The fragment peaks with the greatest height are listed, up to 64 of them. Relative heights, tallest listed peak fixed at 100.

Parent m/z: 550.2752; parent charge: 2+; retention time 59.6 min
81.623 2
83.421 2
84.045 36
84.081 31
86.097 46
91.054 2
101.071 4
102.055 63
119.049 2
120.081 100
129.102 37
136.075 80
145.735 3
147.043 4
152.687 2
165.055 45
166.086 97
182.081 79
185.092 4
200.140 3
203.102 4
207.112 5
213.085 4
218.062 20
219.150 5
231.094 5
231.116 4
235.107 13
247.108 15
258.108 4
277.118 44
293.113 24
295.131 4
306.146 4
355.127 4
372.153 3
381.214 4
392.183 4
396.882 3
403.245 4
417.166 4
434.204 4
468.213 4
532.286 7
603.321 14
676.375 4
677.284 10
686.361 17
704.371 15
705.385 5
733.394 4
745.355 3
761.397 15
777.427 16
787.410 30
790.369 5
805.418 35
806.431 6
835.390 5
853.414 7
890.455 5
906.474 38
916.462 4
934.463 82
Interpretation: VFREATTEF, 99%
Error: +1.2 ppm
Explained intensity: 51%
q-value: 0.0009
From protein: Filamin-A (FLNA, P21333)
Residues whose order the peaks leave open: V1-F2
Fragment assignments:
imm E-H2O 84.045
imm E 102.055
imm F 120.081
y(1) 166.086
int. TT-H2O 185.092
int. TT 203.102
a(2) 219.150
y(2)-H2O 277.118
y(2) 295.131
b(3) 403.245
b(4) 532.286
b(5) 603.321
a(6) 676.375
b(6)-H2O 686.361
b(6) 704.371
a(7) 777.427
b(7)-H2O 787.410
b(7) 805.418
y(7)-H2O 835.390
y(7) 853.414
b(8)-H2O 916.462
b(8) 934.463

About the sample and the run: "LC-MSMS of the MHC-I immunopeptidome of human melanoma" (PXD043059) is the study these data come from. The biological material was derived from Homo sapiens. Experimental condition: extract: MHC class I immunoprecipitated peptides. The peptides were not produced by a protease digestion step. Instrument for these spectra: orbitrap.